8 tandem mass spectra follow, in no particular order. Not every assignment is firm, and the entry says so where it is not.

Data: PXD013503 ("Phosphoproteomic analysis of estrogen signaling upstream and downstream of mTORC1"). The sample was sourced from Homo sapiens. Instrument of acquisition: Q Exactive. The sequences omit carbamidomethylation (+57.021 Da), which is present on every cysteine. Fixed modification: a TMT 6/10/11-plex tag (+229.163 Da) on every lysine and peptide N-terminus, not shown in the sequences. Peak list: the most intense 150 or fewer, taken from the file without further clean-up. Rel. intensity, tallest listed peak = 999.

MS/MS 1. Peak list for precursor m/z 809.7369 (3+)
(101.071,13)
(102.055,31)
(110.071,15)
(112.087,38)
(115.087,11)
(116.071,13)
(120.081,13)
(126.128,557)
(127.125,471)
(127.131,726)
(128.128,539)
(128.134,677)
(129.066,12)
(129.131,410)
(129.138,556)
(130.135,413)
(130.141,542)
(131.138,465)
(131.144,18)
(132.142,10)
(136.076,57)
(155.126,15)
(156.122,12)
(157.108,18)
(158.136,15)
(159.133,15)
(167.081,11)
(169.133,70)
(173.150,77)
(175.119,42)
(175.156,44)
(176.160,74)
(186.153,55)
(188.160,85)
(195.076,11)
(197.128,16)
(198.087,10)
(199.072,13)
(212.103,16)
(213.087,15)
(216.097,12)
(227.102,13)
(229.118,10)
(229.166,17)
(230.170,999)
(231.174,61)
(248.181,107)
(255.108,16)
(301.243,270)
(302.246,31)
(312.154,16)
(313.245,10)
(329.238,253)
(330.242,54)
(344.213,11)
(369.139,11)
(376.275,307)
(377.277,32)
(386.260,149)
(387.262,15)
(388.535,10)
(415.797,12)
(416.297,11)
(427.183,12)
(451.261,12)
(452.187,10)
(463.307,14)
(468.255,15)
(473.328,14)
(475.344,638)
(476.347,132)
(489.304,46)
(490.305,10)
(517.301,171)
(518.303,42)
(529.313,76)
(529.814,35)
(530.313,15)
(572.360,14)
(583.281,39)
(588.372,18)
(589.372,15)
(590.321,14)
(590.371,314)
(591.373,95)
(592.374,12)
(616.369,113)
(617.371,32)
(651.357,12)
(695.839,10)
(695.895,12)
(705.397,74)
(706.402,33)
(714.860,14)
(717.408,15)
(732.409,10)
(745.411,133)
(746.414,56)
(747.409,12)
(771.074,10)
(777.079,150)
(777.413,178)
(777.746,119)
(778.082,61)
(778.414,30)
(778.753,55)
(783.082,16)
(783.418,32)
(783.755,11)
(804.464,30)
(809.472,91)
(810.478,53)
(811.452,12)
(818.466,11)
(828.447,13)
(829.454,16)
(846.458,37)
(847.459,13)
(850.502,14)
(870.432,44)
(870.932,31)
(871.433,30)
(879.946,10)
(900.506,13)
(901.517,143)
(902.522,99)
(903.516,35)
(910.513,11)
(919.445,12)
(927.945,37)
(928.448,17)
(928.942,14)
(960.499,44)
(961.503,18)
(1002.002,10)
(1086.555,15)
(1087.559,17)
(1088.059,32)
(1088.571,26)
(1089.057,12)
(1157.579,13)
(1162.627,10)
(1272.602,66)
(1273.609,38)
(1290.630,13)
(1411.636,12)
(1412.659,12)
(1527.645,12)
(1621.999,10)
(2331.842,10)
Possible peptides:
1. VGMVETNS(+79.97)QDRPVDDVK [98%]
What each peak is:
Q immonium	101.07
E immonium	102.06
R-NH3 immonium	112.09
tag reporter	126.13
tag reporter	127.13
tag reporter	127.13
tag reporter	128.13
tag reporter	128.13
tag reporter	129.13
tag reporter	129.14
tag reporter	130.14
tag reporter	130.14
tag reporter	131.14
tag reporter	131.14
tag reporter 13C	132.14
int PV-CO	169.13
int PV	197.13
int TN-H2O	198.09
int TN	216.10
int VE	229.12
whole tag	230.17
whole tag 13C	231.17
a1	301.24
a1 13C	302.25
int PVD	312.15
b1	329.24
b1 13C	330.24
y1	376.28
y1 13C	377.28
b2	386.26
b2 13C	387.26
int PVDD	427.18
y6^2	451.26
int DRPV	468.26
y2	475.34
y2 13C	476.35
a3	489.30
a3 13C	490.31
b3	517.30
b3 13C	518.30
y7^2	529.31
y7^2 13C	529.81
y7^2 13C2	530.31
y3-H2O	572.36
a4	588.37
y3	590.37
y3 13C	591.37
y3 13C2	592.37
b4	616.37
b4 13C	617.37
y4	705.40
y4 13C	706.40
b11-H3PO4^2	714.86
a5	717.41
b5	745.41
b5 13C	746.41
b5 13C2	747.41
precursor-H3PO4^3	777.08
precursor-H3PO4^3 13C	777.41
precursor-H3PO4^3 13C2	777.75
precursor-H3PO4^3 13C3	778.08
y5	804.46
a6	818.47
b6-H2O	828.45
b6	846.46
b6 13C	847.46
b14-H3PO4^2	870.43
b14-H3PO4^2 13C	870.93
b14-H3PO4^2 13C2	871.43
y6	901.52
y6 13C	902.52
y6 13C2	903.52
b15-H3PO4^2	927.95
b15-H3PO4^2 13C	928.45
b15-H3PO4^2 13C2	928.94
b7	960.50
b7 13C	961.50
b9-H3PO4	1157.58
b10-H3PO4	1272.60
b10-H3PO4 13C	1273.61

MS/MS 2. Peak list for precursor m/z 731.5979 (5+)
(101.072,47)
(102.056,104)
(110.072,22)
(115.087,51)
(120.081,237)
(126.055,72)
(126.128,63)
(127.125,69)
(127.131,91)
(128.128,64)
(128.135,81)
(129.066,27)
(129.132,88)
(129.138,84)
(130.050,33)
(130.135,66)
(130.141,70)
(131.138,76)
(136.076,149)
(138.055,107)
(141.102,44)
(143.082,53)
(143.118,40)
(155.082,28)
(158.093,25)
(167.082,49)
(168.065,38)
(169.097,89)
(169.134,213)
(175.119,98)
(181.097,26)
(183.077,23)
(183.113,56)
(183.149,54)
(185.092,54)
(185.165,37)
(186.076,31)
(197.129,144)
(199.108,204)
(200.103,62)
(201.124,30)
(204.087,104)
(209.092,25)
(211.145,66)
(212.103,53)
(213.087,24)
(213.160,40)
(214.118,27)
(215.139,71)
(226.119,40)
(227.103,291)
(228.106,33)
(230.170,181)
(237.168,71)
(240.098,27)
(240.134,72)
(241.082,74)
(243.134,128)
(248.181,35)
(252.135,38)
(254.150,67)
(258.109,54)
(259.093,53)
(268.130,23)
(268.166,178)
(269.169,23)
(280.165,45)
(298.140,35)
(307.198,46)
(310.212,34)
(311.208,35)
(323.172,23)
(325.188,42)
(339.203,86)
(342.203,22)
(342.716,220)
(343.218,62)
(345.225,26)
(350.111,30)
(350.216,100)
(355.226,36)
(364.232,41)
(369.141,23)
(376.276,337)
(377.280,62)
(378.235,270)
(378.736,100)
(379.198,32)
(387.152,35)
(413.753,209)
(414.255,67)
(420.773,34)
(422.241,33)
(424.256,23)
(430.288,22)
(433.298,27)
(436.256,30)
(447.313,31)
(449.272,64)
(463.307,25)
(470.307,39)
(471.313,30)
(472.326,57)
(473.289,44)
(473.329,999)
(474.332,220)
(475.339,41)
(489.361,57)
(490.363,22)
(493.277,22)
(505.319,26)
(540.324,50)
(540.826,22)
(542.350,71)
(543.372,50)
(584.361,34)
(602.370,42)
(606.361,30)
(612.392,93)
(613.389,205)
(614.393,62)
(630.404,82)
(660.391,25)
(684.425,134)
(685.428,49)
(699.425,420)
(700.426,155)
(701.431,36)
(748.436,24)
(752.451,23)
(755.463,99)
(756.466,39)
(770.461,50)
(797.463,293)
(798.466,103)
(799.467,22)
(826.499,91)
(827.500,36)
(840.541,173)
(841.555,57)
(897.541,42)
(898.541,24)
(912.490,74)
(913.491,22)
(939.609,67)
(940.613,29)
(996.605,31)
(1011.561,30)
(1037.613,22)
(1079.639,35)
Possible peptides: unassigned

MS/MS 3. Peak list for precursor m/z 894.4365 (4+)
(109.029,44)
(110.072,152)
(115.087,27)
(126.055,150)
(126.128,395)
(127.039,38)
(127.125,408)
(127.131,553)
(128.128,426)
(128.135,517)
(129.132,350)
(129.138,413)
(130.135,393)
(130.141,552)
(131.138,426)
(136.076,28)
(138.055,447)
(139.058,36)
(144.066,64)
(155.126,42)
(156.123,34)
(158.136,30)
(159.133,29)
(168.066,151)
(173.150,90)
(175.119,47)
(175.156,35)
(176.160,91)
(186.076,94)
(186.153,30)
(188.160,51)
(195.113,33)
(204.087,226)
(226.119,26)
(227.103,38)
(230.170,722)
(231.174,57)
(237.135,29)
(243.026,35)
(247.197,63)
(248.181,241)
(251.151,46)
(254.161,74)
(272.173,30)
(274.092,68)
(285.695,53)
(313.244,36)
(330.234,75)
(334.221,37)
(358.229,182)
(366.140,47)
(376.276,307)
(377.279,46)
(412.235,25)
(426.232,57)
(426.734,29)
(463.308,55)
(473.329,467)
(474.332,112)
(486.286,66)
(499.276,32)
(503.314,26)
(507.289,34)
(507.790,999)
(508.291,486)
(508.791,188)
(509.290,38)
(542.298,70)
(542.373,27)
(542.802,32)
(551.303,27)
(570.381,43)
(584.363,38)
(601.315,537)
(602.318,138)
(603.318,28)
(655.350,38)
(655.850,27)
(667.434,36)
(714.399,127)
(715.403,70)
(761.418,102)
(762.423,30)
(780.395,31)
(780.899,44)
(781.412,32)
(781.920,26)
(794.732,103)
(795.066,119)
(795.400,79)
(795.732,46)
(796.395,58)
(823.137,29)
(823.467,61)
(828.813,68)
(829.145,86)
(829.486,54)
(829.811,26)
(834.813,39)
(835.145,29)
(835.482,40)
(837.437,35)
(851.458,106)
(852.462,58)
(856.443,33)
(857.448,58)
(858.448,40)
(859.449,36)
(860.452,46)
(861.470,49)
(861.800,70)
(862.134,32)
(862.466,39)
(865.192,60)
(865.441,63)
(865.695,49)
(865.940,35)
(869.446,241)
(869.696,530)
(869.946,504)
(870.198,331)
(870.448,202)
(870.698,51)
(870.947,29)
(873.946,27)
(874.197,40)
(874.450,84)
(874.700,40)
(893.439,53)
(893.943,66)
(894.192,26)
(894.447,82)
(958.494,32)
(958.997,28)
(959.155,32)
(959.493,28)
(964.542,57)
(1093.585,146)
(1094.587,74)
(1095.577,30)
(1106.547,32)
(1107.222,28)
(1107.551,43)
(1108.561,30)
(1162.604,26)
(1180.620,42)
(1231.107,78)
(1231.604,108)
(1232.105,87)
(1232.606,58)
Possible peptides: not identified

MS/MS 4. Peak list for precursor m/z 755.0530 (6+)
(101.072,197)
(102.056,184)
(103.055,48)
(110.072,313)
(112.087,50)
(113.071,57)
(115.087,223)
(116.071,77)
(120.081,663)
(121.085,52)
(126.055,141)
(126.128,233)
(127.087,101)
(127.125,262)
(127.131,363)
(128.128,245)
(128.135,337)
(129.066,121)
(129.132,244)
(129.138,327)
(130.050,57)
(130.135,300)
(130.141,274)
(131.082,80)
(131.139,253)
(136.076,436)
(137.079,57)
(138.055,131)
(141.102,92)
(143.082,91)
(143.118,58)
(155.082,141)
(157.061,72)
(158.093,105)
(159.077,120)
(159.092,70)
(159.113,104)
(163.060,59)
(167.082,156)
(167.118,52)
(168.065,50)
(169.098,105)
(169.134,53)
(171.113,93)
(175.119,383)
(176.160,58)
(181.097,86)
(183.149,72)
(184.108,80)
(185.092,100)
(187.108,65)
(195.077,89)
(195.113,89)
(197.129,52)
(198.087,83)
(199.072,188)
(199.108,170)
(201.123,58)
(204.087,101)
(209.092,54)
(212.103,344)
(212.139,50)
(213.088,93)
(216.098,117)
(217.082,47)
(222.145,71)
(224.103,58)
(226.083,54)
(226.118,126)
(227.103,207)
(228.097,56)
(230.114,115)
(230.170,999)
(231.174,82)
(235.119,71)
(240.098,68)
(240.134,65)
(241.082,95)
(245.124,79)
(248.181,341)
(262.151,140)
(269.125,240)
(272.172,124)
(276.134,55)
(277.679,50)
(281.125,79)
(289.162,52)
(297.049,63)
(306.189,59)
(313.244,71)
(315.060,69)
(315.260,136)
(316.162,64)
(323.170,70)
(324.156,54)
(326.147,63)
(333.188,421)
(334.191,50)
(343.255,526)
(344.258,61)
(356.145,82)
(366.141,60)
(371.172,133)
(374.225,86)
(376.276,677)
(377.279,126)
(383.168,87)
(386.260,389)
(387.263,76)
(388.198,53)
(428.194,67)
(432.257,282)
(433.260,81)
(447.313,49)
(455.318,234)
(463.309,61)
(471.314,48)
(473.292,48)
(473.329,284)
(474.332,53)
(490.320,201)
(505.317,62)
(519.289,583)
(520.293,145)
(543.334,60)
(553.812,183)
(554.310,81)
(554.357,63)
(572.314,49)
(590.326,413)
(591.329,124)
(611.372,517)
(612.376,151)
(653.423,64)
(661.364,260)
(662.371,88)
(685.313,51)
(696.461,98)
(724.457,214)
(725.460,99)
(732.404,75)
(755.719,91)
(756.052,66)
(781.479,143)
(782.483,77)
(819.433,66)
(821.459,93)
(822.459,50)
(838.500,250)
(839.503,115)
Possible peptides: none found

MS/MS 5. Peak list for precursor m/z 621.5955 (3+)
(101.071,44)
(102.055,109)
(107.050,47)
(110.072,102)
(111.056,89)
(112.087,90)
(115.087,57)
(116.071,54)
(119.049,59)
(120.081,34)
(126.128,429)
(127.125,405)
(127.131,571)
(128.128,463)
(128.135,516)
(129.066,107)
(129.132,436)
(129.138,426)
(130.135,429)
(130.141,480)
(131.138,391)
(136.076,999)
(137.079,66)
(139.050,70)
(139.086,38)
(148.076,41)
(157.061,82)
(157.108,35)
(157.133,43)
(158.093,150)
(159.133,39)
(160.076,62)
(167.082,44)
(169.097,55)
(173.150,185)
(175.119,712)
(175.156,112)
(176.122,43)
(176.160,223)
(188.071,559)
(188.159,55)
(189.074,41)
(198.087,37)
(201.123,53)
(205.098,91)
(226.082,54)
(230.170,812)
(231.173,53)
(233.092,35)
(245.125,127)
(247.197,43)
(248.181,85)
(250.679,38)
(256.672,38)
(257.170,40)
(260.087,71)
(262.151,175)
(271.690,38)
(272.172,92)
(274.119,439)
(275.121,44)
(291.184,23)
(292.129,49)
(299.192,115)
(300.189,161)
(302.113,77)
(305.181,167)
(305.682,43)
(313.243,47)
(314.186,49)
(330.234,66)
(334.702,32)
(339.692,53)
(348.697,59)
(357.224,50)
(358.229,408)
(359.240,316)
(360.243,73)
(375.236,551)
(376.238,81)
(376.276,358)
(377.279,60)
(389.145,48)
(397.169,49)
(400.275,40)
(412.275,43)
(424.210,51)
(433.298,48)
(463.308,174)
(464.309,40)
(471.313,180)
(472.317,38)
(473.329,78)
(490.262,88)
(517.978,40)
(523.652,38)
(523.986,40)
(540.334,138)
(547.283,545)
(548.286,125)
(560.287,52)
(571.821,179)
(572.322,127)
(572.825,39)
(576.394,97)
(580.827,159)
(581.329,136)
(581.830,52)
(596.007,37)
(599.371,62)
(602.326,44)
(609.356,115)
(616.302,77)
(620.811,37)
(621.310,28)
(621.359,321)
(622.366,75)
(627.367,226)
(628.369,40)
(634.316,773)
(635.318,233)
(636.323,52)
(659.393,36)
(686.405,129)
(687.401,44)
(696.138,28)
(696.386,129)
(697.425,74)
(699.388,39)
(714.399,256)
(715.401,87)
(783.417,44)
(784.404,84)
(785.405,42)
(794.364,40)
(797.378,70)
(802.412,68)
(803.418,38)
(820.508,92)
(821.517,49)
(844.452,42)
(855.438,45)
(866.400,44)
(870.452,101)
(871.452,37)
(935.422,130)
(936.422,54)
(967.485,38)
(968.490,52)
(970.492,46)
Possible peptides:
1. QLS(+79.97)SSSS(+79.97)YSGDISR [65%]
2. QLS(+79.97)SSS(+79.97)SYSGDISR [20%]
3. QLSS(+79.97)SSS(+79.97)YSGDISR [10%]
Too few site-determining ions to place the modification firmly.
What each peak is for the first candidate:
Q immonium	101.07
R-NH3 immonium	112.09
tag reporter	126.13
tag reporter	127.13
tag reporter	127.13
tag reporter	128.13
tag reporter	128.14
tag reporter	129.13
tag reporter	129.14
tag reporter	130.14
tag reporter	130.14
tag reporter	131.14
Y immonium	136.08
Y immonium 13C	137.08
y1-H2O	157.11
y1-NH3	158.09
y1	175.12
y1 13C	176.12
int IS	201.12
whole tag	230.17
whole tag 13C	231.17
y2-NH3	245.13
int SGD	260.09
y2	262.15
a1	330.23
y3-H2O	357.22
b1	358.23
y3	375.24
y3 13C	376.24
b2	471.31
b2 13C	472.32
y4	490.26
b3-H3PO4	540.33
y5	547.28
y5 13C	548.29
y6-H2O	616.30
b4-H3PO4	627.37
b4-H3PO4 13C	628.37
y6	634.32
y6 13C	635.32
y6 13C2	636.32
b5-H3PO4	714.40
b5-H3PO4 13C	715.40
b5-H2O	794.36
y7	797.38
y8-H3PO4	866.40

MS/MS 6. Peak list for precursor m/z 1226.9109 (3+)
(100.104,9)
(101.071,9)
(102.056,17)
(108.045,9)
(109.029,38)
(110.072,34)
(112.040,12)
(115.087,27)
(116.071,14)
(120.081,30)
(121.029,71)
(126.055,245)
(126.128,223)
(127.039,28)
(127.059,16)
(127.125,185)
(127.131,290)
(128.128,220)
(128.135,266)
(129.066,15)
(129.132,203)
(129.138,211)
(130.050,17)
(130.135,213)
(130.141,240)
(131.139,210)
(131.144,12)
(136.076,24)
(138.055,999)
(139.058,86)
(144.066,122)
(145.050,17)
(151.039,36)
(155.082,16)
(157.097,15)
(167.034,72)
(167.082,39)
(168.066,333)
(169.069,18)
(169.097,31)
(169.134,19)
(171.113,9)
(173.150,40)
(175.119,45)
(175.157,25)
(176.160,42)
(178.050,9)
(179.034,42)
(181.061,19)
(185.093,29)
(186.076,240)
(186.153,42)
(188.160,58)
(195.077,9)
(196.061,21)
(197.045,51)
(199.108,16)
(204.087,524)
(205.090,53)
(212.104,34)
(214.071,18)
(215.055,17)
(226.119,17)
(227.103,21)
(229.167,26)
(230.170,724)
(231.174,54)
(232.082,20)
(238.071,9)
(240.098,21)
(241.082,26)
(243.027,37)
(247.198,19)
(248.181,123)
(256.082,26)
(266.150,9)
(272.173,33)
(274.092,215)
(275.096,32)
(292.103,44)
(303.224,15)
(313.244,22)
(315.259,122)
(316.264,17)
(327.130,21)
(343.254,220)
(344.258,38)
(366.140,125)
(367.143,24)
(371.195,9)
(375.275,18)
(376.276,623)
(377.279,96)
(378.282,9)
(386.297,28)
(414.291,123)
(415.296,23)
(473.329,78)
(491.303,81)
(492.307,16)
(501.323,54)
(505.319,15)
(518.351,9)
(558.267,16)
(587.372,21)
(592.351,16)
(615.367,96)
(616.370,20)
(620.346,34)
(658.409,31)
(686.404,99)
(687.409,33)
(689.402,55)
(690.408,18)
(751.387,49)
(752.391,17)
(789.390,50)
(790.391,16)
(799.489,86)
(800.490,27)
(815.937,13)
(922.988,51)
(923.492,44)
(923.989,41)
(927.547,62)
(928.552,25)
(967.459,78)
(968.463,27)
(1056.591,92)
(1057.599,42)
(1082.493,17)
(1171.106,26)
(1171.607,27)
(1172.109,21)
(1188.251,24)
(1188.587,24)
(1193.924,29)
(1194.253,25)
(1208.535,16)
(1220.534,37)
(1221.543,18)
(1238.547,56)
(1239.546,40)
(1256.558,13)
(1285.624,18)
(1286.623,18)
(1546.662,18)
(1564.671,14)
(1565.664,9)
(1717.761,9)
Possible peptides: unidentified

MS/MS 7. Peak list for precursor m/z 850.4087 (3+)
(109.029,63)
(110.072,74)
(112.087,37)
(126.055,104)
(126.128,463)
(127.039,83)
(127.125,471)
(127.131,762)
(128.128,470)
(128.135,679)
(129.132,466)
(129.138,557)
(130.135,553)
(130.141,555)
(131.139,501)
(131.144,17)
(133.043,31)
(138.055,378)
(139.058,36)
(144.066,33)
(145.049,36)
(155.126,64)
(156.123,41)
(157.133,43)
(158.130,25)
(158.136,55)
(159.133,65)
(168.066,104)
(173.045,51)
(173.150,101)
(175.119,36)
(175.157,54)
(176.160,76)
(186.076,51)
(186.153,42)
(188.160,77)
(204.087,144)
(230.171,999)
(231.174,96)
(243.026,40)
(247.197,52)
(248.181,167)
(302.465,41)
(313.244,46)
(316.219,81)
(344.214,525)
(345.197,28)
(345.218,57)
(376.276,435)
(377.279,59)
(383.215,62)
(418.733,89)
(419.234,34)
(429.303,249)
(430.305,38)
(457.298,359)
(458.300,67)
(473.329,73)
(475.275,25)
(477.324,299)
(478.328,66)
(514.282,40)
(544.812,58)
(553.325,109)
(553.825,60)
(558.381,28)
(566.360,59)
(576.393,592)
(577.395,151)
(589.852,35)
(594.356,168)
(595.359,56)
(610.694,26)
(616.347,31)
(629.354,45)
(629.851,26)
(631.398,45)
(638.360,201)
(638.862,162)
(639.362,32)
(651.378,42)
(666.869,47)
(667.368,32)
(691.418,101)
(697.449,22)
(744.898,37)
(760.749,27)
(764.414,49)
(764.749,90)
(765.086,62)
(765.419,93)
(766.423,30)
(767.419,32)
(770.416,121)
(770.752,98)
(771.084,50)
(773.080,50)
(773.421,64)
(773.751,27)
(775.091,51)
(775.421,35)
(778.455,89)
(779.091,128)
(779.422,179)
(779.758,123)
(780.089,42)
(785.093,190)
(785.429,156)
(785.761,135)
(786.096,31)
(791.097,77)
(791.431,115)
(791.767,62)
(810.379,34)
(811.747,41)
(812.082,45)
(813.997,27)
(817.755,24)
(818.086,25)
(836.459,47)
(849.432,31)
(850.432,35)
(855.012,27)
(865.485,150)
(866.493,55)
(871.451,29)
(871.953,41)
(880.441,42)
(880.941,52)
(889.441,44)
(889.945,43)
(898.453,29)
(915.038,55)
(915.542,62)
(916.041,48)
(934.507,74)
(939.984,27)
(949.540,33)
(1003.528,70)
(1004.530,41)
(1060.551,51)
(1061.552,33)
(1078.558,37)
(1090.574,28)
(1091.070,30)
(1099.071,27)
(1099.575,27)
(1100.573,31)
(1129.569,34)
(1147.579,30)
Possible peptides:
1. NIHGNALRTS(+79.97)GSS(+79.97)SSDVTK [65%]
2. NIHGNALRT(+79.97)SGSS(+79.97)SSDVTK [15%]
3. NIHGNALRTS(+79.97)GS(+79.97)SSSDVTK [10%]
Too few site-determining ions to place the modification firmly.
What each peak is for the first candidate:
H immonium	110.07
R-NH3 immonium	112.09
tag reporter	126.13
tag reporter	127.13
tag reporter	127.13
tag reporter	128.13
tag reporter	128.14
tag reporter	129.13
tag reporter	129.14
tag reporter	130.14
tag reporter	130.14
tag reporter	131.14
tag reporter	131.14
whole tag	230.17
whole tag 13C	231.17
a1	316.22
b1	344.21
b1 13C	345.22
y1	376.28
y1 13C	377.28
b5^2	383.22
b6^2	418.73
b6^2 13C	419.23
a2	429.30
a2 13C	430.31
b2	457.30
b2 13C	458.30
b7^2	475.28
y2	477.32
y2 13C	478.33
b8-NH3^2	544.81
b8^2	553.33
b8^2 13C	553.83
y3-H2O	558.38
a3	566.36
y3	576.39
y3 13C	577.40
b3	594.36
b3 13C	595.36
b10-H3PO4^2	638.36
b10-H3PO4^2 13C	638.86
b10-H3PO4^2 13C2	639.36
b4	651.38
b11-H3PO4^2	666.87
b11-H3PO4^2 13C	667.37
y4	691.42
y5	778.46
precursor-H3PO4^3	817.76
precursor-H3PO4^3 13C	818.09
b6	836.46
y6	865.49
y6 13C	866.49
y7-H3PO4	934.51
b7	949.54
y9-H3PO4	1078.56

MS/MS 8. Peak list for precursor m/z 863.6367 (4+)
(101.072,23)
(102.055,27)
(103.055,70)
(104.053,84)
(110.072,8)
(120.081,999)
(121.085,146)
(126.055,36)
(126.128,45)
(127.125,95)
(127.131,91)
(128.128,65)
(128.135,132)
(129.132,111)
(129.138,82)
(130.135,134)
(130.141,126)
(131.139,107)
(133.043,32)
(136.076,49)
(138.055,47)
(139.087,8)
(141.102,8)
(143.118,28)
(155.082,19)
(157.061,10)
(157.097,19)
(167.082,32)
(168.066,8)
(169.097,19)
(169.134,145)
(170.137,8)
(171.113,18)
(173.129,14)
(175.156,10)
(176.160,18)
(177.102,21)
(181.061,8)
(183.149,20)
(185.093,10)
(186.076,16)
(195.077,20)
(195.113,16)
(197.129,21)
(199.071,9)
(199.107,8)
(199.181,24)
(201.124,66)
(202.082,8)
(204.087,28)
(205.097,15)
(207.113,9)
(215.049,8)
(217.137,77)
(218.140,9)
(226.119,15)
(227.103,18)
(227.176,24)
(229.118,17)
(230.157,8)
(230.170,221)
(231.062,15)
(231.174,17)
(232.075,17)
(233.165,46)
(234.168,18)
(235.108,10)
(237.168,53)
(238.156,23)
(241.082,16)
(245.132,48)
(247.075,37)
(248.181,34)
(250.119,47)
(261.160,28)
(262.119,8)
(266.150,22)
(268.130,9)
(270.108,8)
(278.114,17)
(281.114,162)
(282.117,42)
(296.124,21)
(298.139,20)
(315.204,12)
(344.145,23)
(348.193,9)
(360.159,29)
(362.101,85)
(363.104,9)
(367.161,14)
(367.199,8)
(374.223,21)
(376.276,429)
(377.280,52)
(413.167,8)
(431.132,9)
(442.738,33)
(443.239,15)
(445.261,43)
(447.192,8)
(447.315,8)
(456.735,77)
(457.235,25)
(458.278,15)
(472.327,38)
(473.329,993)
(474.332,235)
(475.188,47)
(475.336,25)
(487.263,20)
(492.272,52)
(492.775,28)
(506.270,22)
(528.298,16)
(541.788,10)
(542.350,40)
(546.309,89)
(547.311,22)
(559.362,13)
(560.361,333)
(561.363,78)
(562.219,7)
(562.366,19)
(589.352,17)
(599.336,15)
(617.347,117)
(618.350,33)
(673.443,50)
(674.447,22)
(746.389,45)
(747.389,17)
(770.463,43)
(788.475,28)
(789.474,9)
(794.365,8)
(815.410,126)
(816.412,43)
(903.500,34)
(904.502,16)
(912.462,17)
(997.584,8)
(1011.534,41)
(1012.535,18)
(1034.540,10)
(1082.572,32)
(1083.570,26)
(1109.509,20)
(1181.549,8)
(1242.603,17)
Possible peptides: no confident match